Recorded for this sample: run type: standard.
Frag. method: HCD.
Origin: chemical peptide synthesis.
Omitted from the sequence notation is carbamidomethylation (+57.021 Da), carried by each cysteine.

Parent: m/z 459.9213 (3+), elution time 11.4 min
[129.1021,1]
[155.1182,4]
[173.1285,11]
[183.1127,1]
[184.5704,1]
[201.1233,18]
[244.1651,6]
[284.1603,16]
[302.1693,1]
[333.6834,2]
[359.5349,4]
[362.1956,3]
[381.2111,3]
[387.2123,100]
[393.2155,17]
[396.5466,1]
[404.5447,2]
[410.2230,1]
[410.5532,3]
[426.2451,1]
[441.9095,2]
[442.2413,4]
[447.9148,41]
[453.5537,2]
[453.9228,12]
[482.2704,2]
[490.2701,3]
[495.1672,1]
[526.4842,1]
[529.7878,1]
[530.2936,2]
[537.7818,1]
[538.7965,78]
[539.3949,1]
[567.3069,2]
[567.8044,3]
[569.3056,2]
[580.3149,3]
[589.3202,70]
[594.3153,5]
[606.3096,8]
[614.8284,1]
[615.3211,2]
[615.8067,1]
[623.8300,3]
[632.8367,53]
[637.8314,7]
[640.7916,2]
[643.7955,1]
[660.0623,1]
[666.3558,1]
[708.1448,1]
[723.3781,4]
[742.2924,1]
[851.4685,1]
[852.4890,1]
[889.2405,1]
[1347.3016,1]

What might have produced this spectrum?
1. LSTPQKGPSTHPK - 99%

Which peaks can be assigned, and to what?
129.1021 y1-H2O+, 173.1285 a2+, 183.1127 b2-H2O+, 201.1233 b2+, 244.1651 y2+, 284.1603 b3-H2O+, 302.1693 b3+, 333.6834 y6++, 359.5349 y10+++, 362.1956 y7++, 381.2111 b4-H2O+, 393.2155 y11+++, 426.2451 y8++, 453.9228 precursor-H2O+++, 482.2704 y4+, 490.2701 y9++, 529.7878 y10-H2O++, 538.7965 y10++, 567.8044 b11++, 569.3056 y5+, 580.3149 y11-H2O++, 589.3202 y11++, 623.8300 y12-H2O++, 632.8367 y12++, 666.3558 y6+, 723.3781 y7+, 851.4685 y8+